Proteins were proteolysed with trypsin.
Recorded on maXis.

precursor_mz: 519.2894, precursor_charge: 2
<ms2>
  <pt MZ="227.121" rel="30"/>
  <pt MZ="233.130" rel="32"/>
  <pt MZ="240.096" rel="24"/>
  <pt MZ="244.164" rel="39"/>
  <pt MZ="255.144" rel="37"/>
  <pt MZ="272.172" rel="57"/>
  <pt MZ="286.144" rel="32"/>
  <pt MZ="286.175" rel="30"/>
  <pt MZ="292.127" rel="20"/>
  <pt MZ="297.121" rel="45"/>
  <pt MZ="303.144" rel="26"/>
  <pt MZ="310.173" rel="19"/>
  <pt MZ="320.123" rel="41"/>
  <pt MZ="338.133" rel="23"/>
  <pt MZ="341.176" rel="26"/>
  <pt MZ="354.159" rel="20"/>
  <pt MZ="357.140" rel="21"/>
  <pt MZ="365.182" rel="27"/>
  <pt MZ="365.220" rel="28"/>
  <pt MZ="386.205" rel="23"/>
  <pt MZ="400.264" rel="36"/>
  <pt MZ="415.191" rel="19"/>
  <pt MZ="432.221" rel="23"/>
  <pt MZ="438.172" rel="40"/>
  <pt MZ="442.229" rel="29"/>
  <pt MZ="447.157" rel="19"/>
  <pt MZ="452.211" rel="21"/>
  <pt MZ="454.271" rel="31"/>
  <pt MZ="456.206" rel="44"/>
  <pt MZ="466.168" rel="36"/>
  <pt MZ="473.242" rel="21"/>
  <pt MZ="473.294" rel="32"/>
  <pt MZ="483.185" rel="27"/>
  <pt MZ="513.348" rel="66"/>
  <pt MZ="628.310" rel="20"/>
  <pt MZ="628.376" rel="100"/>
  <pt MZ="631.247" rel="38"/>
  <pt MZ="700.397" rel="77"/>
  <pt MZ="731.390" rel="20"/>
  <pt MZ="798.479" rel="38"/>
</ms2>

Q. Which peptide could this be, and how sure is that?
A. [Gln->pyro-Glu]-QQGLDIKPR (confidence 0.99)

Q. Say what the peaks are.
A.
272.172,y(2)
400.264,y(3)
513.348,y(4)
628.376,y(5)
798.479,y(7)
240.096,b(2)
297.121,b(3)
255.144,y(2)-NH3